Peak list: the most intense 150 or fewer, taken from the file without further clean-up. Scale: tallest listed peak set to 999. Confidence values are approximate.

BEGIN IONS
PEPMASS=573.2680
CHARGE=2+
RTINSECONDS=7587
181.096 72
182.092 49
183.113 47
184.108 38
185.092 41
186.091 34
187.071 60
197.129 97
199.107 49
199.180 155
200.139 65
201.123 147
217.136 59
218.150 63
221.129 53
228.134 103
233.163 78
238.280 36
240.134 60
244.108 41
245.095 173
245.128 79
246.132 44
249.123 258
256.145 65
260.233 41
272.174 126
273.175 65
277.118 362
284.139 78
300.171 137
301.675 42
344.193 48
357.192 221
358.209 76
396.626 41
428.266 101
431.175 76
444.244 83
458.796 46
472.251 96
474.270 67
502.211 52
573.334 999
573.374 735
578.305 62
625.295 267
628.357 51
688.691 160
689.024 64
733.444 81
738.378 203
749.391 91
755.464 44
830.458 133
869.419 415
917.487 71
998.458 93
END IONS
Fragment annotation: 625.295 y5 | 738.378 y6 | 869.419 y7 | 998.458 y8 | 277.118 b2 | 249.123 a2
Ranked matches:
* FEMLSFTDR, probability 99%
Chemical formula: C51H76N12O16S; Precursor error: -0.7 ppm; Intensity explained: 22%; Bonds covered: 4 of 8; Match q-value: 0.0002; Species: Chlorobaculum tepidum; Neutral mass: 1144.521 Da

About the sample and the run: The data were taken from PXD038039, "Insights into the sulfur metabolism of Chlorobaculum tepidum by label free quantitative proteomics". Material from Chlorobaculum tepidum TLS was analysed. Experimental condition: material: whole cell lysate; time: 40 hours post incubation. Proteins were digested with trypsin. Fragmentation mode: HCD.